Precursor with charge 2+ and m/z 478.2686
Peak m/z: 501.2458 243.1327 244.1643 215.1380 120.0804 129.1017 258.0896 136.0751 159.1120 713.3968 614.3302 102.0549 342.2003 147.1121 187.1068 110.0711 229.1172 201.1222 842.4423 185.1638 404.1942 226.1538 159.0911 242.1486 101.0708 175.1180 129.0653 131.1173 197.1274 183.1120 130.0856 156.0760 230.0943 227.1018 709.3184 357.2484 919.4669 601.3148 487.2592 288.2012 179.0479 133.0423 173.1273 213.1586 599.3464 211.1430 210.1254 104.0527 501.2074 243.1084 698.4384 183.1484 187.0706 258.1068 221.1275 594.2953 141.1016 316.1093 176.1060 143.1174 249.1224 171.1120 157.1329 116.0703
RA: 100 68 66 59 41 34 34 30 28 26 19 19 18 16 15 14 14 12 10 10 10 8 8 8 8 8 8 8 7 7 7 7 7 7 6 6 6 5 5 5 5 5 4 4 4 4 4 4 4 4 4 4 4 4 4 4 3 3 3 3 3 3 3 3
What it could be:
#1 LEVIPC(+57.02)PK (99%)
Theoretical neutral mass: 954.5208 Da
Matched intensity: 64%
Bonds covered: 7 of 7
Residues the ladder does not order: none
Ions assigned: 102.0549 = Imm-E, 129.1017 = y1-H2O, 130.0856 = y1-NH3, 133.0423 = Imm-C(cam), 147.1121 = y1, 183.1484 = int. IP-CO, 185.1638 = int. VI-CO, 201.1222 = int. EV-CO, 211.1430 = int. IP, 213.1586 = int. VI, 215.1380 = a2, 226.1538 = y2-H2O, 229.1172 = int. EV, 230.0943 = int. PC(+57.02)-CO, 243.1327 = b2, 244.1643 = y2, 258.0896 = int. PC(+57.02), 342.2003 = b3, 404.1942 = y3, 501.2458 = y4, 614.3302 = y5, 713.3968 = y6, 842.4423 = y7

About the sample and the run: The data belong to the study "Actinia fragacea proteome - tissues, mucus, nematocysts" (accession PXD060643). Sampled organism(s): Actinia fragacea. Experimental condition: extract: SDT buffer protein extract, trypsin digest. Digest: trypsin. Run on Q Exactive HF.